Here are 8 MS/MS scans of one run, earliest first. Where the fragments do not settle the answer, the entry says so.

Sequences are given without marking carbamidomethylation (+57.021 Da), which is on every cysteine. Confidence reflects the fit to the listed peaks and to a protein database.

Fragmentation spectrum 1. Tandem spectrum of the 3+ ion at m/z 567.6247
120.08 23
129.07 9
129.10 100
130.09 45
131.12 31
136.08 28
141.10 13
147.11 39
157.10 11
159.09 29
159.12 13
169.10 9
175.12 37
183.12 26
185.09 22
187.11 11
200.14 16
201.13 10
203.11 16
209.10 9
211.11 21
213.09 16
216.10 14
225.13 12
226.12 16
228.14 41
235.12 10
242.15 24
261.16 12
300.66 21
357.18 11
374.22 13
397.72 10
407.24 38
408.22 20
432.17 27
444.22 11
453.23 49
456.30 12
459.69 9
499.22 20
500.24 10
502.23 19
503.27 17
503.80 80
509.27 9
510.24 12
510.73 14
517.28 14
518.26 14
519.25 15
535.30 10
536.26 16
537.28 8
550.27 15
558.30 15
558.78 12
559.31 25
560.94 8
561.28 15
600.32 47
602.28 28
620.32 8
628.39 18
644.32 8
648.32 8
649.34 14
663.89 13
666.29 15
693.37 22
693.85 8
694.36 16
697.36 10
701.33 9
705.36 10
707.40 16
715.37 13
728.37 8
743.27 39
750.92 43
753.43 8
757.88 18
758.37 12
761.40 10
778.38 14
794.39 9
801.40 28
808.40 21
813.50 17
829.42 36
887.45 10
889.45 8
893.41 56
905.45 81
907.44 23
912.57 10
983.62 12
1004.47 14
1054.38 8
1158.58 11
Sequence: VSGAVEGKEELPDENK
Estimated confidence: good, 90%
Peak assignments: 129.10 -> y1-H2O | 130.09 -> y1-NH3 | 147.11 -> y1 | 159.12 -> a2 | 169.10 -> b2-H2O | 187.11 -> b2 | 226.12 -> b3-H2O | 261.16 -> y2 | 602.28 -> y5 | 644.32 -> y11(2+) | 693.85 -> y12(2+) | 697.36 -> y6-H2O | 715.37 -> y6 | 757.88 -> y14(2+) | 801.40 -> y15(2+) | 1158.58 -> y10

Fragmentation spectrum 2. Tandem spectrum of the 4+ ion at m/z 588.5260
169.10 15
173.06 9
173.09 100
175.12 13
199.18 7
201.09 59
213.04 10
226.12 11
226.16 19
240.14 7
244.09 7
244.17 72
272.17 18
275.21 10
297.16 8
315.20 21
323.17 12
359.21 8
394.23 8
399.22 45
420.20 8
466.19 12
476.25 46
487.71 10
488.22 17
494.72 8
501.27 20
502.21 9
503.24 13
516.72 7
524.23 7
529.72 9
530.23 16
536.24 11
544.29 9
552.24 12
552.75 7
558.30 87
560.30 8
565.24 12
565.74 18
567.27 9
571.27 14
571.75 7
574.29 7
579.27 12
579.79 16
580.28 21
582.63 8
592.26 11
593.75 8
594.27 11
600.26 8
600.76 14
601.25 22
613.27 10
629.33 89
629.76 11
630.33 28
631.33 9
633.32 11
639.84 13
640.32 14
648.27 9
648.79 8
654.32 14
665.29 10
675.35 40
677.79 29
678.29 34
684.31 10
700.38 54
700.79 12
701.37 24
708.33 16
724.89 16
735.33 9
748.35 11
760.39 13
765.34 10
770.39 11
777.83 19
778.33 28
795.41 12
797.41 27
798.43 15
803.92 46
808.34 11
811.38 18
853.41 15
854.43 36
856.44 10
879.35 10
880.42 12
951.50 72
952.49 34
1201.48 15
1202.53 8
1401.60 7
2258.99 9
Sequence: AEPPKAPEQEQAAPGPAAGGEAPK with an iron(III) ion in place of three protons (+52.911 Da) (unlocalised)
Estimated confidence: tentative, 40%
Peak assignments: 173.09 -> a2 | 201.09 -> b2 | 226.16 -> y2-H2O | 240.14 -> internal AAP | 244.17 -> y2 | 297.16 -> internal AAPG | 315.20 -> y3 | 323.17 -> internal APGP | 399.22 -> y9(2+) | 476.25 -> y11(2+) | 501.27 -> y5 | 558.30 -> y6 | 629.33 -> y7 | 629.76 -> b11(2+) | 665.29 -> b12(2+) | 700.38 -> y8 | 700.79 -> b13(2+) | 777.83 -> b15(2+) | 778.33 -> b15(2+) iso1 | 797.41 -> y9 | 854.43 -> y10 | 879.35 -> y18(2+) | 951.50 -> y11

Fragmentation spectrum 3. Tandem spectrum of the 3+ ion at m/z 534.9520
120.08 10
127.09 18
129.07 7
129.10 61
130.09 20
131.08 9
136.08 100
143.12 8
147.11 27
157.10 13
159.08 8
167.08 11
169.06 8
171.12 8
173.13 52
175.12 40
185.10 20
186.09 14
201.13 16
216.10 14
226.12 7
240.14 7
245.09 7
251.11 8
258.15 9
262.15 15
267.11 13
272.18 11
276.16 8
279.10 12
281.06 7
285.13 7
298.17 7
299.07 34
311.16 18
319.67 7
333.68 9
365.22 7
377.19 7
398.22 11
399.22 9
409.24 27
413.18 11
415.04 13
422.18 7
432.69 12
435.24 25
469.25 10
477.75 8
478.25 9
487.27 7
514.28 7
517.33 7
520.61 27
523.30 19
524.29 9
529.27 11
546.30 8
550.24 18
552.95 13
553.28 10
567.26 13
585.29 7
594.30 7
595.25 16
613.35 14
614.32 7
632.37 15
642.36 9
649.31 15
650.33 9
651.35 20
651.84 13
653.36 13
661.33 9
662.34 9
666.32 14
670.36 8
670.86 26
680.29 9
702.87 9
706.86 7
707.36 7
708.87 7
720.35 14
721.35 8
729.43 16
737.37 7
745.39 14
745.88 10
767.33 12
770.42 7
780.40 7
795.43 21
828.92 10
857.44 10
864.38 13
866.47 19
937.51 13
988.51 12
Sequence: HEEK[+43.0058]VAAYDKLEK
Estimated confidence: good, 90%
Peak assignments: 129.10 -> y1-H2O | 130.09 -> y1-NH3 | 136.08 -> imm Y | 147.11 -> y1 | 258.15 -> y2-H2O | 267.11 -> b2 | 276.16 -> y2 | 398.22 -> y6(2+) | 469.25 -> y8(2+) | 517.33 -> y4 | 529.27 -> prec-NH3(3+) | 550.24 -> b4-NH3 | 567.26 -> b4 | 632.37 -> y5 | 649.31 -> b5-NH3 | 666.32 -> b5 | 720.35 -> b12-NH3(2+) | 737.37 -> b6 | 795.43 -> y6 | 866.47 -> y7 | 937.51 -> y8

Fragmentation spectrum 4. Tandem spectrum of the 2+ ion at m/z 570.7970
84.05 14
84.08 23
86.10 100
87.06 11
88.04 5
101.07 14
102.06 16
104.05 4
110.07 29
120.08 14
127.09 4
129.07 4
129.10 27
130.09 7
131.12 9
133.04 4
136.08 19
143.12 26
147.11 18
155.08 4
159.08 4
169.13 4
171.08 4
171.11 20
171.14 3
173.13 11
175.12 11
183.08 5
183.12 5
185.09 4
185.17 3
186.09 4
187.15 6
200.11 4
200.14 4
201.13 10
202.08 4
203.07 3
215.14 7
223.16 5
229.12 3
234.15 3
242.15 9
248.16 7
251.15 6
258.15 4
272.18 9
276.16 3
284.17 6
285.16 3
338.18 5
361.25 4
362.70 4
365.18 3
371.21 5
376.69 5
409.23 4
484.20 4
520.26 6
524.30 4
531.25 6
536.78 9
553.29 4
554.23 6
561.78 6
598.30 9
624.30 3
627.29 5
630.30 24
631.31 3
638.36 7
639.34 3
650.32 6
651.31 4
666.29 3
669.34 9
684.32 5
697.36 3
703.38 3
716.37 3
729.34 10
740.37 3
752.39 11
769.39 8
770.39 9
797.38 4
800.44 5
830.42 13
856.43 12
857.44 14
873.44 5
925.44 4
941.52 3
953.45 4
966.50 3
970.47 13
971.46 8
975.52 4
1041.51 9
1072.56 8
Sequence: VANSMNYLTK
Estimated confidence: firm, 99%
Peak assignments: 84.08 -> imm K-NH3 | 86.10 -> imm L/I | 87.06 -> imm N | 104.05 -> imm M | 129.10 -> y1-H2O | 130.09 -> y1-NH3 | 136.08 -> imm Y | 143.12 -> a2 | 147.11 -> y1 | 171.11 -> b2 | 248.16 -> y2 | 285.16 -> b3 | 361.25 -> y3 | 376.69 -> y6-NH3(2+) | 638.36 -> y5 | 856.43 -> y7 | 953.45 -> y8-NH3 | 970.47 -> y8 | 1041.51 -> y9

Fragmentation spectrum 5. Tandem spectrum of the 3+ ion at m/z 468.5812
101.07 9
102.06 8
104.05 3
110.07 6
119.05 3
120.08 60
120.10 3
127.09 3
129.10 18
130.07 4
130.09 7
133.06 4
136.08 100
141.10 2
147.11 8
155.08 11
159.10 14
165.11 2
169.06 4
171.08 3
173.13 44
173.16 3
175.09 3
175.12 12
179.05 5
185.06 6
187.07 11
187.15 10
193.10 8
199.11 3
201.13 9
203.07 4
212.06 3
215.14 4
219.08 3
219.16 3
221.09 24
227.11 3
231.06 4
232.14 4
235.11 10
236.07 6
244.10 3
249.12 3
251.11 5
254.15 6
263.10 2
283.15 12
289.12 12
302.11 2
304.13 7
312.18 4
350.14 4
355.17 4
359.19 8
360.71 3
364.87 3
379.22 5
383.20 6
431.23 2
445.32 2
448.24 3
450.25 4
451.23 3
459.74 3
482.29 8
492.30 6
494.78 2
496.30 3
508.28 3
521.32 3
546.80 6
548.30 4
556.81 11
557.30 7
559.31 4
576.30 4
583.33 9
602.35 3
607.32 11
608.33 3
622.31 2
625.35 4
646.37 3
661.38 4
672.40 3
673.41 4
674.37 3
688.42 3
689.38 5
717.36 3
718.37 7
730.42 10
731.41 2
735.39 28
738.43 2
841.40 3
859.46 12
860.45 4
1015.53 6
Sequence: YGAPGVEFTGLHR
Estimated confidence: fair, 75%
Peak assignments: 102.06 -> imm E | 110.07 -> imm H | 120.08 -> imm F | 136.08 -> imm Y | 175.12 -> y1 | 193.10 -> a2 | 221.09 -> b2 | 254.15 -> internal PGV | 312.18 -> y2 | 482.29 -> y4 | 508.28 -> y9(2+) | 548.30 -> y10-NH3(2+) | 556.81 -> y10(2+) | 583.33 -> y5 | 730.42 -> y6 | 859.46 -> y7 | 1015.53 -> y9

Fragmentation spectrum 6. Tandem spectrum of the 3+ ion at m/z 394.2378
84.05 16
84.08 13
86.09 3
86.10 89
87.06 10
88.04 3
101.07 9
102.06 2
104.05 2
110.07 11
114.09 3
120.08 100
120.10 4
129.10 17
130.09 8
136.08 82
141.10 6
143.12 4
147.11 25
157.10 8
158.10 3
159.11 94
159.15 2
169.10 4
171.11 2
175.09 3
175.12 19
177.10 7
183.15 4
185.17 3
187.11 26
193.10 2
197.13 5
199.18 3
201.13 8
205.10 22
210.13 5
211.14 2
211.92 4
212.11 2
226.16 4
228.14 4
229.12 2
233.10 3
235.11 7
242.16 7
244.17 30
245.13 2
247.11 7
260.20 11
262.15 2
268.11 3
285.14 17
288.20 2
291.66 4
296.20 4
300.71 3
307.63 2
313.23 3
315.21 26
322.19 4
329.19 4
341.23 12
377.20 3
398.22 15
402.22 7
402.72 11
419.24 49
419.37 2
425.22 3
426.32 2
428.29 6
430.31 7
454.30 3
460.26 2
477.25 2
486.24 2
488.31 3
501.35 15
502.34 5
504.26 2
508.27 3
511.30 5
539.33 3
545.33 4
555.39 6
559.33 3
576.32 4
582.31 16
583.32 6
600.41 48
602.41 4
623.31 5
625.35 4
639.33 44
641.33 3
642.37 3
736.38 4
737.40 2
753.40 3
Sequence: FHLLNQIAPK
Estimated confidence: firm, 99%
Peak assignments: 84.05 -> imm Q-NH3 | 84.08 -> imm K-NH3 | 86.10 -> imm L/I | 87.06 -> imm N | 101.07 -> imm Q | 110.07 -> imm H | 120.08 -> imm F | 129.10 -> y1-H2O | 130.09 -> y1-NH3 | 147.11 -> y1 | 226.16 -> y2-H2O | 244.17 -> y2 | 285.14 -> b2 | 315.21 -> y3 | 398.22 -> b3 | 428.29 -> y4 | 460.26 -> b8-H2O(2+) | 511.30 -> b4 | 539.33 -> y5-NH3 | 625.35 -> b5 | 736.38 -> b6-NH3 | 753.40 -> b6

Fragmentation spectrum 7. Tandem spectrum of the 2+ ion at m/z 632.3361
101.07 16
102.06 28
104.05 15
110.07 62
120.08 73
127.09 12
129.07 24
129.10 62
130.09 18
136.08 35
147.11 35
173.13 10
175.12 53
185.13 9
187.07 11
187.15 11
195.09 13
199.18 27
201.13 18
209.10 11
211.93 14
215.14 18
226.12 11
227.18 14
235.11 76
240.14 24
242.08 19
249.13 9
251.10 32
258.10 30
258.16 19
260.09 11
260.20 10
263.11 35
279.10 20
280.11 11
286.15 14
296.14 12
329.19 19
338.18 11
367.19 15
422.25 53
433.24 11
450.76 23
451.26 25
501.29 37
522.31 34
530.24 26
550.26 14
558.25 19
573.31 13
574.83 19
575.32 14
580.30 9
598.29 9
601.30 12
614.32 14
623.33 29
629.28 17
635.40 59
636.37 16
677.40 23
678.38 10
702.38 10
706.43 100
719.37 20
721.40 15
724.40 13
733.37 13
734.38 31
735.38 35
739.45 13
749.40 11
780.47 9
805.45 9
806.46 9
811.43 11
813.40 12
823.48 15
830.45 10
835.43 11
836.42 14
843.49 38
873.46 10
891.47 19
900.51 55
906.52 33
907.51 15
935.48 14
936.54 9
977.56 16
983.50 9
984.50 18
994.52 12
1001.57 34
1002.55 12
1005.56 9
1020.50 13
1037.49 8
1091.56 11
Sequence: DFTGHALALYR
Estimated confidence: firm, 99%
Peak assignments: 110.07 -> imm H | 120.08 -> imm F | 136.08 -> imm Y | 175.12 -> y1 | 235.11 -> a2 | 263.11 -> b2 | 296.14 -> internal TGH | 338.18 -> y2 | 422.25 -> y7(2+) | 450.76 -> y8(2+) | 451.26 -> y3 | 501.29 -> y9(2+) | 522.31 -> y4 | 530.24 -> a5 | 558.25 -> b5 | 574.83 -> y10(2+) | 623.33 -> prec-H2O(2+) | 629.28 -> b6 | 635.40 -> y5 | 706.43 -> y6 | 813.40 -> b8 | 843.49 -> y7 | 900.51 -> y8 | 1001.57 -> y9

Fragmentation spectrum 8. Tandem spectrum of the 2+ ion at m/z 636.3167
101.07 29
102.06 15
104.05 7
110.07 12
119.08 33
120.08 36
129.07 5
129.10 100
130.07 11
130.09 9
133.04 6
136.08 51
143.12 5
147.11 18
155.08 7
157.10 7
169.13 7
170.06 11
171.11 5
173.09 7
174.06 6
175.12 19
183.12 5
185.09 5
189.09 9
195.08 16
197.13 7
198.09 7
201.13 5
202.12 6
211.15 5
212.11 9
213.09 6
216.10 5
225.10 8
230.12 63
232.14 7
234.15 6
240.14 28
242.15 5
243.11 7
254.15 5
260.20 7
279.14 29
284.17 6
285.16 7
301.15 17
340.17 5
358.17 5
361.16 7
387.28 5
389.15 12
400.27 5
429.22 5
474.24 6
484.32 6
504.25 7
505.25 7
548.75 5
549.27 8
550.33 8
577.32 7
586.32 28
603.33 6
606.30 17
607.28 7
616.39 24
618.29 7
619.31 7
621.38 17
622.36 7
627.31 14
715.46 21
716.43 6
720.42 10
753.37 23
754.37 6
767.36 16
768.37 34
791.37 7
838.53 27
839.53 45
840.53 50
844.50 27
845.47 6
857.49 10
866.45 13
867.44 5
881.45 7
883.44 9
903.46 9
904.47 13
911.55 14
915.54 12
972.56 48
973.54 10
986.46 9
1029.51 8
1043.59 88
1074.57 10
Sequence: QNYLFGCELK
Estimated confidence: good, 95%
Peak assignments: 101.07 -> a1 | 102.06 -> imm E | 120.08 -> imm F | 129.10 -> y1-H2O | 130.09 -> y1-NH3 | 133.04 -> imm C(cam) | 136.08 -> imm Y | 147.11 -> y1 | 225.10 -> b2-H2O | 243.11 -> b2 | 260.20 -> y2 | 389.15 -> b3-NH3 | 549.27 -> y4 | 606.30 -> y5 | 627.31 -> prec-H2O(2+) | 753.37 -> y6 | 866.45 -> y7 | 1029.51 -> y8

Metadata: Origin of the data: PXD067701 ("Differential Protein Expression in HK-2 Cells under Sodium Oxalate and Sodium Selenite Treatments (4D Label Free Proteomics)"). The sample was taken from Homo sapiens. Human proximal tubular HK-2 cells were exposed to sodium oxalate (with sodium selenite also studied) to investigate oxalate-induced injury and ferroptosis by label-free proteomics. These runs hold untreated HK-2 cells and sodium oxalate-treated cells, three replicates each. Conditions of this sample: strain: HK-2; material: cells. Peptides were produced with trypsin as the protease. For these measurements the instrument was Q Exactive and fragmentation was done by HCD.